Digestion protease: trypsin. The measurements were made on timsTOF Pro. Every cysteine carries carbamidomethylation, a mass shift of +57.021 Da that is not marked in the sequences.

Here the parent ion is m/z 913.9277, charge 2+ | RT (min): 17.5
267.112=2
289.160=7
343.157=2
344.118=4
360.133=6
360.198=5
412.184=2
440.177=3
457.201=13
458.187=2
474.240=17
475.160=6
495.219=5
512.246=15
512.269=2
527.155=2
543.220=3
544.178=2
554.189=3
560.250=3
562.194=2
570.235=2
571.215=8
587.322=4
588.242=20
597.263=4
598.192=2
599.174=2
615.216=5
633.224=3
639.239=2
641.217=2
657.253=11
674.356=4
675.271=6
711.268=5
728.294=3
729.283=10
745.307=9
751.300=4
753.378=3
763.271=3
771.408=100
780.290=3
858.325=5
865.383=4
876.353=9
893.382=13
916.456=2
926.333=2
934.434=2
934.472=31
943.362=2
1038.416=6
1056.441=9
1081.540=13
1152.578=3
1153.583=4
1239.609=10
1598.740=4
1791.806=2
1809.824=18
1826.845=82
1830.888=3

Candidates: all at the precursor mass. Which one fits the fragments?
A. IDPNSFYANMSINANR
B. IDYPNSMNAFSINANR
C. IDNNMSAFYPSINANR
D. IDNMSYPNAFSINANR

The answer is C.

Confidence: high
What each peak is:
y2	289.160
b3	343.157
internal DNN	344.118
internal NNM	360.133
y3	360.198
b4-NH3	440.177
b4	457.201
y4	474.240
internal DNNM	475.160
internal FYPS	495.219
a5	560.250
b5-H2O	570.235
b5-NH3	571.215
y5	587.322
b5	588.242
y6	674.356
b6	675.271
b7-H2O	728.294
b7-NH3	729.283
y7	771.408
a8	865.383
b8-NH3	876.353
b8	893.382
y8-H2O	916.456
y8	934.472
b9	1056.441
y9	1081.540
y10	1152.578
y11	1239.609
y14	1598.740
prec	1826.845